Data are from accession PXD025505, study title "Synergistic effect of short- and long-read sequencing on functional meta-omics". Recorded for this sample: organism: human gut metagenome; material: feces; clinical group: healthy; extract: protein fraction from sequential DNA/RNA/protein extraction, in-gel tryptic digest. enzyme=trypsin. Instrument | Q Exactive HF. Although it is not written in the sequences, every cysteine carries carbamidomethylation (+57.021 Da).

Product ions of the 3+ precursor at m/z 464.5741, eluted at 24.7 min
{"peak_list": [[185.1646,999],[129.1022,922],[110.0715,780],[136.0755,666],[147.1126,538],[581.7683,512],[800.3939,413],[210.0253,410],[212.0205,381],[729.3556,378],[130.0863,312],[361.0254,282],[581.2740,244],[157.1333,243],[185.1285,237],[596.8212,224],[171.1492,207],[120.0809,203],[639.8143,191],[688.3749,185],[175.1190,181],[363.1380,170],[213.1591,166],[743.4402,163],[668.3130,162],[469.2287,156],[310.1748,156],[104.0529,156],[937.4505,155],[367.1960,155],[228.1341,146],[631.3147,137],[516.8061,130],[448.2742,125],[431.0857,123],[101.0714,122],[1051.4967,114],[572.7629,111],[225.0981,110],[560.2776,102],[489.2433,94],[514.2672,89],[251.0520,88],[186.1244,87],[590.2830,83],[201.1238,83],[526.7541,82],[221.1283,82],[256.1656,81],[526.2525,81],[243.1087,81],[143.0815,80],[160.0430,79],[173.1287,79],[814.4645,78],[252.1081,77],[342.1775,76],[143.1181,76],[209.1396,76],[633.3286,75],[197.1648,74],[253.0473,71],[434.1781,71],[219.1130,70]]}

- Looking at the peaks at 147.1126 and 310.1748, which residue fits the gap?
  The interval measures 163.0622 and matches tyrosine (Y), residue mass 163.0633.

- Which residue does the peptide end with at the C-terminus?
  Lysine, symbol K.

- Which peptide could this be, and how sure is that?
  IVQNHAGGTFGYK (confidence 99%)

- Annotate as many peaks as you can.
  147.1126 (y1), 310.1748 (y2), 367.1960 (y3), 514.2672 (y4), 729.3556 (y7), 800.3939 (y8), 937.4505 (y9), 469.2287 (y9^2), 1051.4967 (y10), 526.2525 (y10^2), 590.2830 (y11^2), 639.8143 (y12^2), 213.1591 (b2), 129.1022 (y1-18), 130.0863 (y1-17), 581.2740 (y11-18^2), 581.7683 (y11-17^2), 185.1646 (a2), 228.1341 (int. VQ), 243.1087 (int. QN), 252.1081 (int. NH), 342.1775 (int. VQN), 101.0714 (imm Q), 110.0715 (imm H), 120.0809 (imm F), 136.0755 (imm Y), 526.7541 (y10^2 iso1)

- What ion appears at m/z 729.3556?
  mz=729.3556; ion=y7; description=the last 7 residues (GGTFGYK), charge 1+

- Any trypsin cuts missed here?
  None present.

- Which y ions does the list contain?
  y1, y2, y3, y4, y7, y8, y9, y10, y11 and y12.